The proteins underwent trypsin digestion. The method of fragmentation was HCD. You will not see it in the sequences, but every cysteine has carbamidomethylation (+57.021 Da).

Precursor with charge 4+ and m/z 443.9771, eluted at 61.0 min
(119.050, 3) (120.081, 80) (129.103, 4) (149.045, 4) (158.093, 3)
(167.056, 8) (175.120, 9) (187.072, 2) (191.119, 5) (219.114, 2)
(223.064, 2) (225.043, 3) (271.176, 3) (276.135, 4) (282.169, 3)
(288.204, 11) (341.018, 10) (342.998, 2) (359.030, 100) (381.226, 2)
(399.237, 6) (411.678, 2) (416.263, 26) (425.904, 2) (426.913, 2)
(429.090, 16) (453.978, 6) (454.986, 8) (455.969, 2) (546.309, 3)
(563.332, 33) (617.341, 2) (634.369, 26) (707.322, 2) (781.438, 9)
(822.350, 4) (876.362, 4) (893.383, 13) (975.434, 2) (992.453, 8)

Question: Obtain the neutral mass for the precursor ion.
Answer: First m/z − 1.00728, then × 4: 1771.879 Da.

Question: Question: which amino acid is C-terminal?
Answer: It is arginine (R).

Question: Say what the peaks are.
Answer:
y1 175.120
y2 288.204
y3 416.263
y4 563.332
y4++ 282.169
y5 634.369
y6 781.438
b6 707.322
b7 822.350
b7++ 411.678
b8 893.383
b9 992.453
y1-NH3 158.093
y2-NH3 271.176
y3-NH3 399.237
y4-NH3 546.309
y5-NH3 617.341
b8-NH3 876.362
b9-NH3 975.434
int(AD) 187.072
int(FA-CO) 191.119
int(FA) 219.114
int(FQ) 276.135
imm. F 120.081

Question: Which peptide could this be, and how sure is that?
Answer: FKDMNADAVFAFQLR
How sure: 98%

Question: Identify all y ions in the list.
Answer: y1, y2, y3, y4, y5 and y6.